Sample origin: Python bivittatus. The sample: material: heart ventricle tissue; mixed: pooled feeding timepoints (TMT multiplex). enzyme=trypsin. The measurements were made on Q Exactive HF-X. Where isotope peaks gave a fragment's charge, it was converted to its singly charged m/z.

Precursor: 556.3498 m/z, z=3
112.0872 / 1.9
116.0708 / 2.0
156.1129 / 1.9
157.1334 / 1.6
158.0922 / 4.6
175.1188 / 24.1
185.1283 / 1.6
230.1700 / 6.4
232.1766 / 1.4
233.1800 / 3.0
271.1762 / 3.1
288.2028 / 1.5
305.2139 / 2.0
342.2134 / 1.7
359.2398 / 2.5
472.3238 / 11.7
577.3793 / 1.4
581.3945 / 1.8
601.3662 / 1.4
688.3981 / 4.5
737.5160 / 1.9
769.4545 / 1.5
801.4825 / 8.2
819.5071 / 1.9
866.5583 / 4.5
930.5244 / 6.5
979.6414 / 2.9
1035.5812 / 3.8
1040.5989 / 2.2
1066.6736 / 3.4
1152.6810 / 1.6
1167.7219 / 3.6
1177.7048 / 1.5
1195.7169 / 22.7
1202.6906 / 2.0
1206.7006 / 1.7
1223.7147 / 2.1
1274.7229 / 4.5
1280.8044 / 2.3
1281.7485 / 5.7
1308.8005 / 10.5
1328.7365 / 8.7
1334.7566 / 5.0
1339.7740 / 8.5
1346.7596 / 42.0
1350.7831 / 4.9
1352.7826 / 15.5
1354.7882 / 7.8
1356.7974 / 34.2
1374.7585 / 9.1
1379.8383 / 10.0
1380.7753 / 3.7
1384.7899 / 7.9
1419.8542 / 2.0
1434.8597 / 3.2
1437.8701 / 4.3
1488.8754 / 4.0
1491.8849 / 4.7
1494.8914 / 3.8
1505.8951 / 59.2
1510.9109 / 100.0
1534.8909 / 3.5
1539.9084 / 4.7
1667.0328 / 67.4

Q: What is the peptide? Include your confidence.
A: (+304.21)-K(+304.21)ELSEIALR (prob. 99%)

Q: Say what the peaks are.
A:
- immonium R-NH3, 112.09
- y1-NH3, 158.09
- y1, 175.12
- y2-NH3, 271.18
- y2, 288.20
- intact tag, 305.21
- y3-NH3, 342.21
- y3, 359.24
- y4, 472.32
- y5, 601.37
- y6, 688.40
- b1, 737.52
- y7, 801.48
- b2, 866.56
- y8, 930.52
- b3, 979.64
- b4, 1066.67
- a5, 1167.72
- b5-H2O, 1177.70
- b5, 1195.72
- a6, 1280.80
- b6, 1308.80
- b7, 1379.84
- precursor, 1667.03

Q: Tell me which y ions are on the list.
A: y1, y2, y3, y4, y5, y6, y7 and y8.

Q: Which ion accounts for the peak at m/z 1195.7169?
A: The ion b5 accounts for m/z 1195.7169: the first 5 residues (KELSE), charge 1+.

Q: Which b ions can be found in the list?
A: b1, b2, b3, b4, b5, b6 and b7.

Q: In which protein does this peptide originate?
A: Fructose-bisphosphate aldolase (ALDOA, A0A9F2MXU9), residues 14 to 22.